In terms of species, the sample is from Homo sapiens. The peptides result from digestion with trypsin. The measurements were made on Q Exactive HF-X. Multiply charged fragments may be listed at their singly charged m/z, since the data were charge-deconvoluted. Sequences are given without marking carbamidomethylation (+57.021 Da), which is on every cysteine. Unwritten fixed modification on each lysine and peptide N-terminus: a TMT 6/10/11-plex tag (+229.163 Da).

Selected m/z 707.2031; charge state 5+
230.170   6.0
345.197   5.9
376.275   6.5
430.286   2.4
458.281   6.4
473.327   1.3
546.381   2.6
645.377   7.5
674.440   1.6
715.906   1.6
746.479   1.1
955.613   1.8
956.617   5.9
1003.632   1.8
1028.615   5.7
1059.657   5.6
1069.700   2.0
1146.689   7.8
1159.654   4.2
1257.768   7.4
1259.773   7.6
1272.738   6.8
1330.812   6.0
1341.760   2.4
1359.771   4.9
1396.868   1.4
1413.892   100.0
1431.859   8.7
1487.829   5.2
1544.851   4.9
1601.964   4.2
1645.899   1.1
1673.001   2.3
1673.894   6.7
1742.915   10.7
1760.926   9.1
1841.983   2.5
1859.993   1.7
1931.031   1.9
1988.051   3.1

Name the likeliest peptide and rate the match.
TKPQDMISAGGESVAGITAISGKPGDK (0.99)

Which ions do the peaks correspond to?
y1 (376.275), y4 (645.377), y6 (1059.657), y7 (1146.689), y8 (1259.773), y9 (1330.812), y10 (1431.859), y12 (1601.964), y13 (1673.001), b5 (1028.615), b6 (1159.654), b7 (1272.738), b8 (1359.771), b9^2 (715.906), b10 (1487.829), b11 (1544.851), b12 (1673.894), b13 (1760.926), b14 (1859.993), b15 (1931.031), b16 (1988.051), b8-H2O (1341.760), b13-H2O (1742.915), b14-H2O (1841.983), a12 (1645.899), cleaved tag (230.170)

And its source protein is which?
Calpastatin (CAST, P20810), residues 101 to 127.

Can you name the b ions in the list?
b5, b6, b7, b8, b9, b10, b11, b12, b13, b14, b15 and b16.

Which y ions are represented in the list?
y1, y4, y6, y7, y8, y9, y10, y12 and y13.

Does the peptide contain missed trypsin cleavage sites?
It has none.